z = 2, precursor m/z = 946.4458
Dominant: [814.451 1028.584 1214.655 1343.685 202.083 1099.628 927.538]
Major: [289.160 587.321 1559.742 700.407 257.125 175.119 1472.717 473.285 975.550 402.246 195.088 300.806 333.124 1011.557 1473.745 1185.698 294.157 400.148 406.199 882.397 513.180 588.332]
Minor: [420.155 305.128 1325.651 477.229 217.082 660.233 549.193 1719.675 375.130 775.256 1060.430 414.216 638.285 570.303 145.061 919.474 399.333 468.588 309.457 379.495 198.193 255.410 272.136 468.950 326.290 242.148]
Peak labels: {"y1 +R": 175.12, "y2 +N": 289.16, "y3 +I": 402.25, "y4 +A": 473.29, "y5 +N": 587.32, "y6 +L": 700.41, "y7 +N": 814.45, "y8 +L": 927.54, "y9 +T": 1028.58, "y10 +A": 1099.63, "y11 +D": 1214.66, "y12 +E": 1343.69, "y13 +E": 1472.72, "y14 +S": 1559.74, "b2 +SG": 145.06, "b3 +G": 202.08, "b4 +M": 333.12, "b5 +S": 420.16, "b6 +E": 549.19, "y2-NH3": 272.14, "y5-NH3": 570.30, "y9-NH3": 1011.56, "b7-H2O": 660.23, "b8-H2O": 775.26, "b11-H2O": 1060.43, "a4": 305.13, "SE internal": 217.08}
Likeliest peptide: SGGMSEEDATLNLNAINR
Est. probability: 0.99
Molecular formula: C75H126N24O31S
Error: +1.5 ppm
Bonds covered: 16 of 17
Cleavage: one end was not made by the enzyme
Order not fixed by the main ion series: S1-G2

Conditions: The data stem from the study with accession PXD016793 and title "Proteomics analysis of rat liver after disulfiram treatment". The sample was prepared from Rattus norvegicus. Sample details: strain: Sprague-Dawley; material: liver; treatment: none (standard diet alone); dose: 0 mg/kg body weight; medium: standard diet; time: 12 weeks. Digestion enzyme: trypsin. Fragmentation: HCD; instrument: Q Exactive.